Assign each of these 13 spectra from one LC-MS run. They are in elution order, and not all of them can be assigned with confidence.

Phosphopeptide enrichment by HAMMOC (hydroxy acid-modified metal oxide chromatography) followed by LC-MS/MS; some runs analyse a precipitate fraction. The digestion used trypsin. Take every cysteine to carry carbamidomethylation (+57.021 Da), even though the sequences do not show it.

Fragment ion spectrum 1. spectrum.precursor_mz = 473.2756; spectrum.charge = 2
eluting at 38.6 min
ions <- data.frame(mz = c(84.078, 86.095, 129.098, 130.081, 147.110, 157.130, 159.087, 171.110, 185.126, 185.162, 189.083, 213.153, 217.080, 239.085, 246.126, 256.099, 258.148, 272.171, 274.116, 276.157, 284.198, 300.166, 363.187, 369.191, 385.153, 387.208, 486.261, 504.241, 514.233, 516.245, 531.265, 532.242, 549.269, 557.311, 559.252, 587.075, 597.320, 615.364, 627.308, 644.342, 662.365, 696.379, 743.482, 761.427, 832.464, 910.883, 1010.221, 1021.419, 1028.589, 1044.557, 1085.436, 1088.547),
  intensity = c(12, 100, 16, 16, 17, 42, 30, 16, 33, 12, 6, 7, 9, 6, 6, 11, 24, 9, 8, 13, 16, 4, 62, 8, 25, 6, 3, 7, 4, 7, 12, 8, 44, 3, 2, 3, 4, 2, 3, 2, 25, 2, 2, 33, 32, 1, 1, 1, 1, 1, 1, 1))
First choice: IAVIWSEK [0.99]
Labelled peaks:
84.078 imm(K-NH3)
86.095 imm(L/I)
130.081 y1-NH3
147.110 y1
157.130 a2
171.110 int(AV)
185.126 b2
217.080 int(SE)
246.126 int(WS-CO)
258.148 y2-H2O
274.116 int(WS)
276.157 y2
284.198 b3
300.166 int(IW)
363.187 y3
369.191 int(IWS-H2O)
387.208 int(IWS)
516.245 int(IWSE)
531.265 y4-H2O
532.242 y4-NH3
549.269 y4
644.342 y5-H2O
662.365 y5
761.427 y6
832.464 y7

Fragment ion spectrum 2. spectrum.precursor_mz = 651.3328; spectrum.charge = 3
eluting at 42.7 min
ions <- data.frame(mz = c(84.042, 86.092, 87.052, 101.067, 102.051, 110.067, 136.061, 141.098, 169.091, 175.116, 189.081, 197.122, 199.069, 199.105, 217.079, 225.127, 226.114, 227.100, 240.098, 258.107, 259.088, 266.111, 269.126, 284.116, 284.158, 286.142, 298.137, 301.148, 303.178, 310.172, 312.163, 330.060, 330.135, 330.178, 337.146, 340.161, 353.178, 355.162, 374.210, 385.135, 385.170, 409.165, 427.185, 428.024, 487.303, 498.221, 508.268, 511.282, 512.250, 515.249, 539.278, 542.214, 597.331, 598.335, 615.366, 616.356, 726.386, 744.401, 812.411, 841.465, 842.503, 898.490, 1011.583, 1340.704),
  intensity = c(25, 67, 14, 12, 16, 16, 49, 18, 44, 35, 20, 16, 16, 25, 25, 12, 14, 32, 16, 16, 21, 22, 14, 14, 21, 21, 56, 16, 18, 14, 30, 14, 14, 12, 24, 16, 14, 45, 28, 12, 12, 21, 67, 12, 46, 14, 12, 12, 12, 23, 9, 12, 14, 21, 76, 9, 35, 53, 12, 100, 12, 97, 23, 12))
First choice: DTINAPAEELGPEQLAQR [0.99]
Labelled peaks:
175.116 y1
189.081 a2
199.069 b2-H2O
217.079 b2
240.098 int(EQ-H2O)
258.107 int(EQ)
286.142 y2-NH3
303.178 y2
312.163 b3-H2O
330.135 int(AEE)
330.178 b3
355.162 int(PEQ)
374.210 y3
427.185 b4-NH3
487.303 y4
498.221 b5-NH3
515.249 b5
598.335 y5-NH3
615.366 y5
726.386 y6-H2O
744.401 y6
812.411 b8
841.465 y7
898.490 y8
1011.583 y9
1340.704 y12

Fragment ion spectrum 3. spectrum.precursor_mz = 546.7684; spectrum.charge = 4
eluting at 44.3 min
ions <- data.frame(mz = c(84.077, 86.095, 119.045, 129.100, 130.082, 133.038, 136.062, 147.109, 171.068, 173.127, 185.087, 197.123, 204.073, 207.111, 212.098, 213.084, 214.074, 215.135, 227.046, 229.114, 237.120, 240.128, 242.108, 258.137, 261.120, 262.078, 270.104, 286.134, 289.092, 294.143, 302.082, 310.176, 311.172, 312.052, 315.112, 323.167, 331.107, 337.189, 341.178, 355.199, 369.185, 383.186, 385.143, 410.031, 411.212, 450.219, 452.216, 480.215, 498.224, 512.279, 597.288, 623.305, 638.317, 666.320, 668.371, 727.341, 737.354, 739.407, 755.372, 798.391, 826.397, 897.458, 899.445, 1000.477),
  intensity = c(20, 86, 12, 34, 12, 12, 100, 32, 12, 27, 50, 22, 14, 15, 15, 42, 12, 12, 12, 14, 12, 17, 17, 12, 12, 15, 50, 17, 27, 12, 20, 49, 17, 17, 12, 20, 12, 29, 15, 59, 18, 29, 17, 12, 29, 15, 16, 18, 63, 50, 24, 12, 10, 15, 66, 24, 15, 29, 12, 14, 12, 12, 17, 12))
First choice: VPDGLDSAAASSITCAGVTTYK [0.99]
Labelled peaks:
86.095 imm(L/I)
129.100 y1-H2O
130.082 y1-NH3
147.109 y1
197.123 b2
289.092 int(CAG)
294.143 b3-H2O
310.176 y2
341.178 a4
369.185 b4
411.212 y3
450.219 y8 2+
498.224 int(PDGLD)
512.279 y4
597.288 b6
666.320 b7-H2O
668.371 y6
737.354 b8-H2O
739.407 y7
755.372 b8
798.391 a9
826.397 b9
897.458 b10
899.445 y8
1000.477 y9

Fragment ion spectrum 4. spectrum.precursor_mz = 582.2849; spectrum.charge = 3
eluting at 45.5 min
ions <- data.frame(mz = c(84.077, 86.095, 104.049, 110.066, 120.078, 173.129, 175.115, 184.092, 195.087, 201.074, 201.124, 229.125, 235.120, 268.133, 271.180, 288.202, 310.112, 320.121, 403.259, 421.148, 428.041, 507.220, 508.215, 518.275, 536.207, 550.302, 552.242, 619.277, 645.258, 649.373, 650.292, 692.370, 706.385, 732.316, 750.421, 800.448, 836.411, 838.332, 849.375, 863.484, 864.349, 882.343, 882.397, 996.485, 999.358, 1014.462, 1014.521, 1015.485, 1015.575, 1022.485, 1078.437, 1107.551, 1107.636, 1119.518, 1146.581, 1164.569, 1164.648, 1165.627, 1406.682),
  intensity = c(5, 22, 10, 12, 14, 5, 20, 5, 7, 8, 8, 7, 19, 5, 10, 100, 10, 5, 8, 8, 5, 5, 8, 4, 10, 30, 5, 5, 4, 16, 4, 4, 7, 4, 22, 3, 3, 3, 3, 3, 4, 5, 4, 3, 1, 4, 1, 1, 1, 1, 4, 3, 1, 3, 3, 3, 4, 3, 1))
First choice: MNTPHGDEITVFDLR [0.99]
Labelled peaks:
86.095 imm(L/I)
104.049 a1
120.078 imm(F)
173.129 int(TV-CO)
175.115 y1
195.087 int(HG)
201.124 int(TV)
235.120 int(PH)
271.180 y2-NH3
288.202 y2
310.112 int(HGD)
536.207 int(PHGDE)
550.302 y4
649.373 y5
750.421 y6
863.484 y7
864.349 b8-H2O
882.343 b8
1078.437 b10-H2O
1107.551 y9
1146.581 y10-H2O
1164.569 y10

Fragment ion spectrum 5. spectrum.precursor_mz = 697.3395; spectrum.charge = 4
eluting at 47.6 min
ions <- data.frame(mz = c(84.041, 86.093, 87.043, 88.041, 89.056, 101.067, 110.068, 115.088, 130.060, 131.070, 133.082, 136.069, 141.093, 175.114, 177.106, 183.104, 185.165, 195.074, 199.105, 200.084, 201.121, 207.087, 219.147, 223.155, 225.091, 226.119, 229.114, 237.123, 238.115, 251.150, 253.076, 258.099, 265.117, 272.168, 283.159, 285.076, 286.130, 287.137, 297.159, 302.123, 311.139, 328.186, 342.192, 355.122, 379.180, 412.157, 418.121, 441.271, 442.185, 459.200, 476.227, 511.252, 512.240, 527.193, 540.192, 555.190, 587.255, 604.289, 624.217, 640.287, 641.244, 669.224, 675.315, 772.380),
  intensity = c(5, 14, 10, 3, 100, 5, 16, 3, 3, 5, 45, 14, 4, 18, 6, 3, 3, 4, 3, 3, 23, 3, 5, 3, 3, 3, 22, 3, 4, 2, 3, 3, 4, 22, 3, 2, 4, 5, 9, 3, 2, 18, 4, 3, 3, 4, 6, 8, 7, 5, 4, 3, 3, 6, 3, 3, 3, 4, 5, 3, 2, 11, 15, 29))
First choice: DIVLLHPCCHNPTGADLTPAQWDR [0.90]
Labelled peaks:
88.041 a1
110.068 imm(H)
175.114 y1
201.121 a2
229.114 b2
297.159 int(PAQ)
328.186 b3
418.121 int(PCC)
441.271 b4
459.200 y3-NH3
476.227 y3
587.255 y4-NH3
604.289 y4
669.224 int(PCCHN)
675.315 y5
772.380 y6

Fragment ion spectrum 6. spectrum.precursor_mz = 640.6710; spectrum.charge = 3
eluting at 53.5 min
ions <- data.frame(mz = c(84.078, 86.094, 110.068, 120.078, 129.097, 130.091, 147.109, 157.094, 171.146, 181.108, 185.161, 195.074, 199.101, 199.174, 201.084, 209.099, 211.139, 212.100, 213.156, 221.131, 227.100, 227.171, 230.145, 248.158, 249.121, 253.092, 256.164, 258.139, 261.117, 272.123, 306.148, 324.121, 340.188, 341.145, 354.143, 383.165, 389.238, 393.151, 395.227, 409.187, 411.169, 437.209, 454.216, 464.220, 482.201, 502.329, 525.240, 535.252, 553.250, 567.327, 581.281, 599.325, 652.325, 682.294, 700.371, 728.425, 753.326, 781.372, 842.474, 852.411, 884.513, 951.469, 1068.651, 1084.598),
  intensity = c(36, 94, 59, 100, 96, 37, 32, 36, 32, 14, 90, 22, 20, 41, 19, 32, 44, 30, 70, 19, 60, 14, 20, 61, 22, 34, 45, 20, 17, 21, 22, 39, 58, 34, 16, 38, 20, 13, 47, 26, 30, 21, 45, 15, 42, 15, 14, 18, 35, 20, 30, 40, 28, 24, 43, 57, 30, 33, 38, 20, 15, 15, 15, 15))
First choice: GVVVGTDHAAEAITGFFTK [0.99]
Labelled peaks:
84.078 imm(K-NH3)
86.094 imm(L/I)
120.078 imm(F)
129.097 a2
130.091 y1-NH3
147.109 y1
157.094 b2
230.145 y2-H2O
248.158 y2
256.164 b3
258.139 int(VGT)
272.123 int(AAE)
306.148 int(TGF)
354.143 int(TDH)
395.227 y3
409.187 int(HAAE)
599.325 y5
652.325 b14-H2O 2+
700.371 y6
884.513 y8
1084.598 y10

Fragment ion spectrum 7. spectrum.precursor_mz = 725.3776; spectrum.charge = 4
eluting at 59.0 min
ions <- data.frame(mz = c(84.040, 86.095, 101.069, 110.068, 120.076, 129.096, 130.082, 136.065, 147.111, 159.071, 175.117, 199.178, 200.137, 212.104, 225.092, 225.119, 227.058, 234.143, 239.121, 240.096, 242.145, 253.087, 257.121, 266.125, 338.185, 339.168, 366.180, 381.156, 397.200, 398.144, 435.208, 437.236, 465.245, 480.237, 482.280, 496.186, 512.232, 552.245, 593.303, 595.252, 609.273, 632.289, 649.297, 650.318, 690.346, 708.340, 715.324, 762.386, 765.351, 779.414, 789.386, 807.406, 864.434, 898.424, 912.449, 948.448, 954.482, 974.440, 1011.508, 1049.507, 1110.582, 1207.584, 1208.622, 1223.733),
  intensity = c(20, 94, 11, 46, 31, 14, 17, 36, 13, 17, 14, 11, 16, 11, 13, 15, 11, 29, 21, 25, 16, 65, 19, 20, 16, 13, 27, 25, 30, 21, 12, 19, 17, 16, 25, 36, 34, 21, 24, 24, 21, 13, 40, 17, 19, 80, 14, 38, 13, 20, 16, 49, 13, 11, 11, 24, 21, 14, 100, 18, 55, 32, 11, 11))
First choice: VLDHQDVFGVLLQQVGTTGEIHDYSK [0.99]
Labelled peaks:
86.095 imm(L/I)
101.069 imm(Q)
130.082 y1-NH3
147.111 y1
234.143 y2
266.125 int(HQ)
366.180 int(LDH)
381.156 int(DHQ)
397.200 y3
465.245 b4
496.186 int(DHQD)
512.232 y4
593.303 b5
632.289 y5-NH3
649.297 y5
690.346 b6-H2O
708.340 b6
762.386 y6
779.414 a7
789.386 b7-H2O
807.406 b7
948.448 y8
954.482 b8
1011.508 b9
1049.507 y9
1110.582 b10
1207.584 y11
1208.622 y22-H2O 2+

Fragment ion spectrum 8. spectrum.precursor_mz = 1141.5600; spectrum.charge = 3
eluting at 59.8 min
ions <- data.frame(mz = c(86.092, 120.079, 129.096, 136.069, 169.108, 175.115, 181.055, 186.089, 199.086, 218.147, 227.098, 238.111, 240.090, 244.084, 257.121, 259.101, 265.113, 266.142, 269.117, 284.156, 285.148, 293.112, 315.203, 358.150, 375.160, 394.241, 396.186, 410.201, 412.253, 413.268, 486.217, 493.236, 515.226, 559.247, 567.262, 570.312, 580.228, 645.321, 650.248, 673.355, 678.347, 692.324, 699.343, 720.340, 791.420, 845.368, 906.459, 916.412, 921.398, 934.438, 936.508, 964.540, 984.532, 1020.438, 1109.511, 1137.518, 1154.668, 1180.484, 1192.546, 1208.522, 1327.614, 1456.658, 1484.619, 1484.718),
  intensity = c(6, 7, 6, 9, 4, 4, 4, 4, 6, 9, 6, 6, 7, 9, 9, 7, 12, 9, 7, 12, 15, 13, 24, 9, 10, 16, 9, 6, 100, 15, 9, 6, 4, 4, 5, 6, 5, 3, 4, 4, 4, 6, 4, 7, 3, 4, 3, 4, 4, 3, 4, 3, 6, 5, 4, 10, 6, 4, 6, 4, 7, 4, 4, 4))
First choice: YEEEVDRESAFEMLQQGVQVATGQQSAPPAK [0.90]
Labelled peaks:
120.079 imm(F)
218.147 y2
265.113 a2
293.112 b2
315.203 y3
394.241 y4-H2O
412.253 y4
570.312 y6
650.248 b5
921.398 b7
984.532 y10
1208.522 b10
1484.619 b12

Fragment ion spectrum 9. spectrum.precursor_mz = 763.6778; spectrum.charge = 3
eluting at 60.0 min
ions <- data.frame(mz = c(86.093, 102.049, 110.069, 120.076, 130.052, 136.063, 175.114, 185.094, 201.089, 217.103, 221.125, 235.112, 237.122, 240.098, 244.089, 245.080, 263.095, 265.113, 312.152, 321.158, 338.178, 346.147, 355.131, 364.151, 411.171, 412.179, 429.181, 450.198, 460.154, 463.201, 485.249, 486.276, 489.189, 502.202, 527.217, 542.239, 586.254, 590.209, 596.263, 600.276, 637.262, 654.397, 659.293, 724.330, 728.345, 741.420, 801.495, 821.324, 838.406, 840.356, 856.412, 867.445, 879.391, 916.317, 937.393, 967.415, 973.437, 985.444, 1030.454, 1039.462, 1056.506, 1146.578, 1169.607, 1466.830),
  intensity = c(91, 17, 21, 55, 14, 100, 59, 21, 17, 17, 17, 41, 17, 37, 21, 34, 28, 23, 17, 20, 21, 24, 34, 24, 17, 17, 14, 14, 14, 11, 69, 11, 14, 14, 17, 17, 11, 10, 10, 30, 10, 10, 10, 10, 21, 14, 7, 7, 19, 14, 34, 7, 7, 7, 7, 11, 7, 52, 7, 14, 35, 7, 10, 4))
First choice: TTYTFDFDEIAEQQDFYR [0.90]
Labelled peaks:
175.114 y1
185.094 b2-H2O
321.158 y2-NH3
338.178 y2
364.151 int(TFD)
485.249 y3
527.217 int(YTFD)
596.263 b5-H2O
600.276 y4
728.345 y5
838.406 y6-H2O
856.412 y6
967.415 y7-H2O
985.444 y7
1039.462 y8-NH3
1056.506 y8

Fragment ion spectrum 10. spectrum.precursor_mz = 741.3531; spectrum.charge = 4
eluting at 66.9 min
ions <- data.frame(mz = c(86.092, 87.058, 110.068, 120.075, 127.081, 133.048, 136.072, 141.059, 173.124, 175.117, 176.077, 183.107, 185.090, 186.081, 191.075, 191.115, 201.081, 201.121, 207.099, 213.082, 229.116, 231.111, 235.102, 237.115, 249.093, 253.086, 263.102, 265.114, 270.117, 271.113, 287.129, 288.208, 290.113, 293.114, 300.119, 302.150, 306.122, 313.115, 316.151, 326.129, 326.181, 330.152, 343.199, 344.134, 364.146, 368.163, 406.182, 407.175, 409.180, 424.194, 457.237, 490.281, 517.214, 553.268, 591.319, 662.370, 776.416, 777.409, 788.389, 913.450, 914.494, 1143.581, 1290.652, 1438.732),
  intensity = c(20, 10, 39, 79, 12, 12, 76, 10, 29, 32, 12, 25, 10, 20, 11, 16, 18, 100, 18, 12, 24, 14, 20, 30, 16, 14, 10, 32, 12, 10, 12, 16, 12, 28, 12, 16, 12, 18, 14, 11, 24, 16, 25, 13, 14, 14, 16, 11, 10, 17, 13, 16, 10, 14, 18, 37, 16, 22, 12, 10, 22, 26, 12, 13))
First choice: DLNDFATVNATYEAFFTEHNATFPAR [0.90]
Labelled peaks:
87.058 imm(N)
175.117 y1
201.121 a2
229.116 b2
326.129 b3-NH3
326.181 y3-NH3
343.199 y3
364.146 int(YEA)
368.163 int(TEH)
424.194 int(HNAT)
457.237 y8 2+
490.281 y4
591.319 y5
662.370 y6
776.416 y7
913.450 y8
1143.581 y10
1290.652 y11

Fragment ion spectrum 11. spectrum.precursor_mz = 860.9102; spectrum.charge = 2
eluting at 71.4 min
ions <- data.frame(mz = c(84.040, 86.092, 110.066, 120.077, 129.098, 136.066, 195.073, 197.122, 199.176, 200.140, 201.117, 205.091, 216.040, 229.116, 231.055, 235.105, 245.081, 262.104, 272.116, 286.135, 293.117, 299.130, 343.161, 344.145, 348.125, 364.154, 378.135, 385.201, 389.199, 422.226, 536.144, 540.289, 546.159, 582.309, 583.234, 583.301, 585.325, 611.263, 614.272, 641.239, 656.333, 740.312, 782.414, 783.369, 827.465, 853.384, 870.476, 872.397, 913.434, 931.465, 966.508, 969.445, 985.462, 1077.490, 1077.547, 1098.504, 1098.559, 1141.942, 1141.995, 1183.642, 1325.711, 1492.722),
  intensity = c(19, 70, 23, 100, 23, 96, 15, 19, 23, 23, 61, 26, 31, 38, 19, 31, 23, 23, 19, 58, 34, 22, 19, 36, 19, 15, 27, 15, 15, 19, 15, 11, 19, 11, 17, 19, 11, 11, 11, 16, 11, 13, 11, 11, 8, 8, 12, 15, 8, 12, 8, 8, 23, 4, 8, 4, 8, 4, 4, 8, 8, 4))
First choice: DLGVEDENILLDDFGG [0.90]
Labelled peaks:
201.117 a2
229.116 b2
286.135 b3
385.201 b4
611.263 b6-H2O
740.312 b7-H2O
872.397 b8
985.462 b9
1098.559 b10
1492.722 y14

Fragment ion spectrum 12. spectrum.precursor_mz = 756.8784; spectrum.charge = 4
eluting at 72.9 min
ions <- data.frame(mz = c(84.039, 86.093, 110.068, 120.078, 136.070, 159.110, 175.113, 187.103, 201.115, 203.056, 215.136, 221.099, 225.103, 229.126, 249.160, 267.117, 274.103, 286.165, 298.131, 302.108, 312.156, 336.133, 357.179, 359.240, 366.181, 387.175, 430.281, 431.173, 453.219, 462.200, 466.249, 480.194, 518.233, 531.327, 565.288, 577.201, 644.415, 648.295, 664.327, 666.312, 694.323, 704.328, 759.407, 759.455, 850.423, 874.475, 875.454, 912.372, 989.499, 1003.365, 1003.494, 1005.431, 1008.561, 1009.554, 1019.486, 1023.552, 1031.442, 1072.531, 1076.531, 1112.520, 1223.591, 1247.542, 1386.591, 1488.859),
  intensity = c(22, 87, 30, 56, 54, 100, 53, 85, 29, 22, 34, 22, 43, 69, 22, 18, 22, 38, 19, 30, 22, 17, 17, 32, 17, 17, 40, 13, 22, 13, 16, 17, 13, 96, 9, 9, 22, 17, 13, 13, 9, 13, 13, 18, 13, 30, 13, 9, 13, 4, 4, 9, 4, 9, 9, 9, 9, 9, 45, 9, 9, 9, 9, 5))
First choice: SVVFGGMSDVVEHSLQYLSDDDITAIAR [0.45] or SVVFGGMSDVVEHSLQYISDDDITAIAR [0.45]
The I/L forms fit the peaks equally well.
Labelled peaks under the best match:
110.068 imm(H)
120.078 imm(F)
159.110 a2
175.113 y1
187.103 b2
215.136 int(IT)
225.103 int(HS)
229.126 y2-NH3
286.165 b3
359.240 y3
366.181 int(VEH)
430.281 y4
453.219 int(VEHS)
466.249 int(HSLQ)
531.327 y5
644.415 y6
759.455 y7
874.475 y8
989.499 y9
1023.552 y18 2+
1076.531 y10
1247.542 b23 2+

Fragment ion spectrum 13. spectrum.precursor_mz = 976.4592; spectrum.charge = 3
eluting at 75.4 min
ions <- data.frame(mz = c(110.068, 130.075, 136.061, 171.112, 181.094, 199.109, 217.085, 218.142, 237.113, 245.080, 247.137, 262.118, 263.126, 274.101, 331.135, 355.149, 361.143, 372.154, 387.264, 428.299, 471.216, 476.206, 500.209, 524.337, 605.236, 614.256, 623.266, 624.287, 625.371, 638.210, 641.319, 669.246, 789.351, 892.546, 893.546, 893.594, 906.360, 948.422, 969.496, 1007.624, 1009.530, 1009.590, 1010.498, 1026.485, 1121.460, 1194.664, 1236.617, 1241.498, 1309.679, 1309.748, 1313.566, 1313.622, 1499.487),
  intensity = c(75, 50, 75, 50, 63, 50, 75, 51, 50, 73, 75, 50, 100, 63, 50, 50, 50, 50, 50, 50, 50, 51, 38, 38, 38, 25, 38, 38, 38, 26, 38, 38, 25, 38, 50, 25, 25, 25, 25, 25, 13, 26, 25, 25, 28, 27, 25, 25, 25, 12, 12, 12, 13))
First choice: TDGSPTYNFCVVVDDWDM[+15.9949]AITHVIR [0.90]
Labelled peaks:
217.085 b2
274.101 b3
361.143 b4
387.264 y3
524.337 y4
625.371 y5
892.546 y8-CH4SO